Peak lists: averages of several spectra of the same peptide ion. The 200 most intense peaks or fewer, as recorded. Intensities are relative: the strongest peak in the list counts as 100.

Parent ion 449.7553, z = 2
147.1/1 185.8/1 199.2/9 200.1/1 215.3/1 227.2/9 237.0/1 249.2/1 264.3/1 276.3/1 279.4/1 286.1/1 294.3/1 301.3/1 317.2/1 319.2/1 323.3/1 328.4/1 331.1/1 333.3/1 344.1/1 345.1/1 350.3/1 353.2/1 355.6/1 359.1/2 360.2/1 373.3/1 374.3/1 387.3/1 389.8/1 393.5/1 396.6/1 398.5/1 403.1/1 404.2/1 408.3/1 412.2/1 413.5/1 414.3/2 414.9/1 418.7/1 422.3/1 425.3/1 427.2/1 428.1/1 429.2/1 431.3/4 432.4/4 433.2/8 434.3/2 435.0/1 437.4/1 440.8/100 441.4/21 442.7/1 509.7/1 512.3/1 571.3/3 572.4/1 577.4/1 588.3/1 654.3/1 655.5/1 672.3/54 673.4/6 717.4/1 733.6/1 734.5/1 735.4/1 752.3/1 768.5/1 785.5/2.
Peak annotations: 571.3 = y4, 672.3 = y5, 785.5 = y6, 227.2 = b2, 199.2 = a2, 440.8 = prec-18^2+, 572.4 = y4 isotope, 673.4 = y5 isotope
ID: LLTNYFK [very likely]
Modifications: none
Matched intensity: 70%
Backbone bonds with an ion: 3 of 6

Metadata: Taxonomy: Schizosaccharomyces pombe. Fragment ions were generated by CID. Fragment m/z values are accurate only to about 0.5.